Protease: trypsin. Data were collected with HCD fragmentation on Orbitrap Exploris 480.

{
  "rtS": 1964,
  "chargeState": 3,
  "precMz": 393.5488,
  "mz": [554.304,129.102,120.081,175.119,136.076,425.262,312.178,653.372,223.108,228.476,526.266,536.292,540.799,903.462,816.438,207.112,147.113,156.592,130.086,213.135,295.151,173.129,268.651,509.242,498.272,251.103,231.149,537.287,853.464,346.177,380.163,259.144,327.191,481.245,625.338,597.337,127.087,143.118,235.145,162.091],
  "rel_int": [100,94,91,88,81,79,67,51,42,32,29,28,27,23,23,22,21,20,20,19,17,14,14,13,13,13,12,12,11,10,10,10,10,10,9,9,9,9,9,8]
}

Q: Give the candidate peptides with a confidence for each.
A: KFSYVELHR
Conf.: 0.99

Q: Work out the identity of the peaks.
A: 175.119 (y1 +R) | 312.178 (y2 +H) | 156.592 (y2^2) | 425.262 (y3 +L) | 213.135 (y3^2) | 554.304 (y4 +E) | 653.372 (y5 +V) | 327.191 (y5^2) | 816.438 (y6 +Y) | 903.462 (y7 +S) | 526.266 (b4) | 625.338 (b5 +V) | 295.151 (y2-NH3) | 536.292 (y4-H2O) | 268.651 (y4-H2O^2) | 259.144 (b2-NH3) | 346.177 (b3-NH3) | 509.242 (b4-NH3) | 498.272 (a4) | 597.337 (a5) | 223.108 (internal SY-CO) | 251.103 (internal SY) | 120.081 (imm(F)) | 136.076 (imm(Y))

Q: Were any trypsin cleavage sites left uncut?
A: 1 in total, after K1.

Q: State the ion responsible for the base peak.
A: For m/z 554.304, the assignment is y4: the last 4 residues (ELHR), charge 1+.

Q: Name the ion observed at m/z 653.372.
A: That peak, m/z 653.372, is y5: the last 5 residues (VELHR), charge 1+.